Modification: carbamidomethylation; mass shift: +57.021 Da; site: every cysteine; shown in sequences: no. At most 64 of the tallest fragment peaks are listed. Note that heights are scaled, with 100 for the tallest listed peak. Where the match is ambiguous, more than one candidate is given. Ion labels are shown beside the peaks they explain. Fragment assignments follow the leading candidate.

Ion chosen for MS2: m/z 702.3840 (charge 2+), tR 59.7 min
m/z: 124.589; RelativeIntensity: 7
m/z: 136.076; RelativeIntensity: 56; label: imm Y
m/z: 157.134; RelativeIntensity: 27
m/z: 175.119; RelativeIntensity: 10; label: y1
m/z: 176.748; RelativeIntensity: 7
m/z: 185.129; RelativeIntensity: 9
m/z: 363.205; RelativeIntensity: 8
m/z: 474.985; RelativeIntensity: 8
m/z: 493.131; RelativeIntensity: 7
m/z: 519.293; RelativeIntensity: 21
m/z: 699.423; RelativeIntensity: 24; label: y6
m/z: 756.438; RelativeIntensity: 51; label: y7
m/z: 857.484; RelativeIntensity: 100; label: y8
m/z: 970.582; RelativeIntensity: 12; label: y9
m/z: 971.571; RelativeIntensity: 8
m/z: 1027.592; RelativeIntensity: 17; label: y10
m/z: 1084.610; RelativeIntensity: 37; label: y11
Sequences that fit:
1. VGYGGITGPLSNIR (0.99)
Precursor error: -2.4 ppm; Explained intensity: 75%; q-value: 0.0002; Protein match: DNA, SC010 (AO090010000028, Q2TXS6); Residues: 725-738; Species: Aspergillus oryzae; Measured neutral mass: 1402.753 Da; Order not shown by the fragments: V1-Y3, P9-I13

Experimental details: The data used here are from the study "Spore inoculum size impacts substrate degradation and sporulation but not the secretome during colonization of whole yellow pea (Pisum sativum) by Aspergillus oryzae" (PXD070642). Organisms in this study: Lathyrus oleraceus and Aspergillus oryzae RIB40. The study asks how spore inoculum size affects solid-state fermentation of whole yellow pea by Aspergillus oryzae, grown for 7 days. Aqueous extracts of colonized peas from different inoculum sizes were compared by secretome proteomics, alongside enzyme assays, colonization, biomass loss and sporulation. Aqueous extracts of colonized peas; SDC lysis, TCEP/CAA reduction-alkylation, Lys-C/trypsin digestion, C18 cleanup; nanoLC C18 85 min gradient, Orbitrap Exploris 480 DDA HCD, technical triplicates. Sample conditions: material: aqueous extract of colonized pea; time: 7 days; medium: whole yellow pea (solid-state fermentation). The sample was digested using trypsin. The peptides were measured on Orbitrap Exploris 480.